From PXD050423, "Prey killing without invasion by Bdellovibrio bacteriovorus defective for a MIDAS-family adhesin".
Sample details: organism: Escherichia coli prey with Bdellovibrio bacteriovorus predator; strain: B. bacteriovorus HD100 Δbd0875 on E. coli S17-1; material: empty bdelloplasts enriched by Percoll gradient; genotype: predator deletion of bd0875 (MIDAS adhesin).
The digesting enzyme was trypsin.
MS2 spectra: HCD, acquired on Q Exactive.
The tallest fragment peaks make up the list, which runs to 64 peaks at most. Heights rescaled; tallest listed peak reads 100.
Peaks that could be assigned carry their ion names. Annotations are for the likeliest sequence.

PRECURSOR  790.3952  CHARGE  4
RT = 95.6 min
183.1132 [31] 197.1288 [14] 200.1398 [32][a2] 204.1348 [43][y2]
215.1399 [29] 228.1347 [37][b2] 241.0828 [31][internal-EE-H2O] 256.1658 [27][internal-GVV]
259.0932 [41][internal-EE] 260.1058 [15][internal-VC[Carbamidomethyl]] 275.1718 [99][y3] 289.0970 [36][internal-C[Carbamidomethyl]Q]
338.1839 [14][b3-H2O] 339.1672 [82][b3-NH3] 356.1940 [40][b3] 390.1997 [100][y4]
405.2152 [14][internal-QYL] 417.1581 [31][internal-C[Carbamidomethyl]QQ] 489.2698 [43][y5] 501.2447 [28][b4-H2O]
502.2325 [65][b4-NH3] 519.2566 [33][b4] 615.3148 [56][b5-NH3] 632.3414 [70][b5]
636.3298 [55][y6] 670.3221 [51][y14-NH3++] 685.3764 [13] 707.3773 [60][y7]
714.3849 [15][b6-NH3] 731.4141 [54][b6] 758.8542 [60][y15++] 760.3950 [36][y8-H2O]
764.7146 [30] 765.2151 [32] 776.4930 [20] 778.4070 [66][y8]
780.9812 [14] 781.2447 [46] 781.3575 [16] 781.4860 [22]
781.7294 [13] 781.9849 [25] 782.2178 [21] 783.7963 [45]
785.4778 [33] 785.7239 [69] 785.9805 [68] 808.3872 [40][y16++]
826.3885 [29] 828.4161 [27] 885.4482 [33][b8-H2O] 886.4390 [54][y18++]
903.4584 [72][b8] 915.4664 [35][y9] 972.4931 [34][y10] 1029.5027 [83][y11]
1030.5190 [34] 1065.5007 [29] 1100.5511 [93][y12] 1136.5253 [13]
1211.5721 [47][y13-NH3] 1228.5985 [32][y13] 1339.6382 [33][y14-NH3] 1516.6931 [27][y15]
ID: QVQYLVDGLEEIGVVC[Carbamidomethyl]QQAGGHAAFVDAGK
Confidence in the match: 99%
Molecular formula: C138H216N38O45S
Theoretical neutral mass: 3157.5502 Da
Mass error: +0.5 ppm
Intensity explained: 74%
Cleavages seen: 21 of 29
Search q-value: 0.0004
Precursor neutral mass: 3157.552 Da
Stretches of unproven order: Q1-V2, D7-G8, L9-I12, G13-V14, C16-Q17, G29-K30